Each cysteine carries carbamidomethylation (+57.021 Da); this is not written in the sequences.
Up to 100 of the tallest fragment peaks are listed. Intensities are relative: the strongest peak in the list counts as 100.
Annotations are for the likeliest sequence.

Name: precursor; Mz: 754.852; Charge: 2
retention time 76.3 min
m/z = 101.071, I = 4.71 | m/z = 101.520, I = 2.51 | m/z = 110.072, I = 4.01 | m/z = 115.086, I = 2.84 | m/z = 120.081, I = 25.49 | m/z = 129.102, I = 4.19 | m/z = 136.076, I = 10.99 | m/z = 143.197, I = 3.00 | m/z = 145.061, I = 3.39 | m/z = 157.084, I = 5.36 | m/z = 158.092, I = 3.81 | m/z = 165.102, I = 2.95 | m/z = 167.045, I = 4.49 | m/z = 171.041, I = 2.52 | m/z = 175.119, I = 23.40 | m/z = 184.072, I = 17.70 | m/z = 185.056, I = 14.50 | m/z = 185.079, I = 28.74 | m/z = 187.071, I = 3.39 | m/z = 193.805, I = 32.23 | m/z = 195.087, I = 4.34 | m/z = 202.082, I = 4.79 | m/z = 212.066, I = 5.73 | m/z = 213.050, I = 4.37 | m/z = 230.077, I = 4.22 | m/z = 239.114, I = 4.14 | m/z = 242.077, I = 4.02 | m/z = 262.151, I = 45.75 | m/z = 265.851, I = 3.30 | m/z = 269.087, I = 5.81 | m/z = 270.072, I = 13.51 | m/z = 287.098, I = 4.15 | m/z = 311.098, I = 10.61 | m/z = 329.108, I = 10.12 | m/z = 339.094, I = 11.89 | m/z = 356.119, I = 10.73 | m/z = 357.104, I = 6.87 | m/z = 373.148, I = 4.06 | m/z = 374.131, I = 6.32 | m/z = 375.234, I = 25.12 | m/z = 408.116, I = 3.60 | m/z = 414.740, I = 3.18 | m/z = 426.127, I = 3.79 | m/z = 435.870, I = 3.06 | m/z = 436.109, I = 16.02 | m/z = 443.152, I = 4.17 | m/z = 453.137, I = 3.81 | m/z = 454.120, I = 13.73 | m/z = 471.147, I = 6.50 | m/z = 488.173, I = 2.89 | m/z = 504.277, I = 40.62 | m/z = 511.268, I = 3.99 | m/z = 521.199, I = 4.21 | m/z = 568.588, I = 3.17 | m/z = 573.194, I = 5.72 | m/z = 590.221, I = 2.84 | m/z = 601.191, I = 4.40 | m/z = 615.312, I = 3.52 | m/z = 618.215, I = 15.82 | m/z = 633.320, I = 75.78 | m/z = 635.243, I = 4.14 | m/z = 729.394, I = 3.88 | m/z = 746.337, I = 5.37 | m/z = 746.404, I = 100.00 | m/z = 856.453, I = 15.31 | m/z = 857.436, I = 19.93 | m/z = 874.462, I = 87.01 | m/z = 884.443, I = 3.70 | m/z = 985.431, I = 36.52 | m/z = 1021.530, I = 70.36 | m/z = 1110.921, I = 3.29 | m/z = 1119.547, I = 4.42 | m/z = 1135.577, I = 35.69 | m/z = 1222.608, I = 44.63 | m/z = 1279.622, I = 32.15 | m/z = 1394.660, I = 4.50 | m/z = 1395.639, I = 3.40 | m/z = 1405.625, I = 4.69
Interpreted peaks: 175.119 -> y1, 262.151 -> y2, 375.234 -> y3, 504.277 -> y4, 633.320 -> y5, 746.404 -> y6, 874.462 -> y7, 1021.530 -> y8, 511.268 -> y8++, 1135.577 -> y9, 1222.608 -> y10, 1279.622 -> y11, 1394.660 -> y12, 230.077 -> b2, 287.098 -> b3, 374.131 -> b4, 488.173 -> b5, 635.243 -> b6, 158.092 -> y1-NH3, 615.312 -> y5-H2O, 856.453 -> y7-H2O, 857.436 -> y7-NH3, 212.066 -> b2-H2O, 213.050 -> b2-NH3, 269.087 -> b3-H2O, 270.072 -> b3-NH3, 356.119 -> b4-H2O, 357.104 -> b4-NH3, 471.147 -> b5-NH3, 618.215 -> b6-NH3, 202.082 -> a2, 746.337 -> prec-NH3++, 145.061 -> GS internal, 101.071 -> immonium Q, 120.081 -> immonium F
Top hit: NN(deam)GSNFQLEEISR, 98%
Modified residues: deamidation on N2 | Molecular formula: C62H97N19O25 | Explained intensity: 70% | Bonds covered: 12 of 12 | Source protein: Alpha-2-HS-glycoprotein (AHSG, P02765) | Position in protein: 175-187 | Taxon: Homo sapiens | Observed mass: 1507.689 Da | Order taken from the database: none

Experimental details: Sampled organism(s): Homo sapiens. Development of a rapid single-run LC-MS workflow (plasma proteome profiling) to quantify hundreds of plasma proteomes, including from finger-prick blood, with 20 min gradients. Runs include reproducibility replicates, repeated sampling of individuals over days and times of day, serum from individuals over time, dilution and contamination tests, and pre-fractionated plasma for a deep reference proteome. Sample details: extract: depleted plasma, basic reversed-phase peptide fraction; fraction: 4. Peptide fragmentation: HCD.